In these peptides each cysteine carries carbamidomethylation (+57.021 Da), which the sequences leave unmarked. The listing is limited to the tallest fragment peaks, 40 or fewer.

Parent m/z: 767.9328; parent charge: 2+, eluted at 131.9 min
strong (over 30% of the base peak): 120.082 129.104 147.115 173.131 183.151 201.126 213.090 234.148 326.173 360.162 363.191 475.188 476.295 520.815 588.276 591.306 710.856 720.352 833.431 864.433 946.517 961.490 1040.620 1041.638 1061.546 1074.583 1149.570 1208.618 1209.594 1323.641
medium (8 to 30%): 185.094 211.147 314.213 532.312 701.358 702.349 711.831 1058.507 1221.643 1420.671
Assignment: SIIFIDELDAIGTK (probable)
Mods: none; Mass error: +14.3 ppm; Share of listed intensity explained: 21%; Bond coverage: 5 of 13; From protein: 26S proteasome regulatory subunit 6A (PSMC3, P17980); Protein positions: 281-294; Precursor neutral mass: 1533.851 Da
Ion assignments: b2 at 201.126, imm. F at 120.082, y1-H2O at 129.104, y9 at 961.490, a2 at 173.131, y1 at 147.115, y10 at 1074.583, y11 at 1221.643, b3 at 314.213

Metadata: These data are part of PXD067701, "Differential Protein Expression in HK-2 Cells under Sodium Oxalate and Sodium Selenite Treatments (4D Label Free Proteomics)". Source species: Homo sapiens. Experimental condition: strain: HK-2; material: cells; treatment: sodium oxalate. The protease used was trypsin. Run on Q Exactive, fragmented with HCD.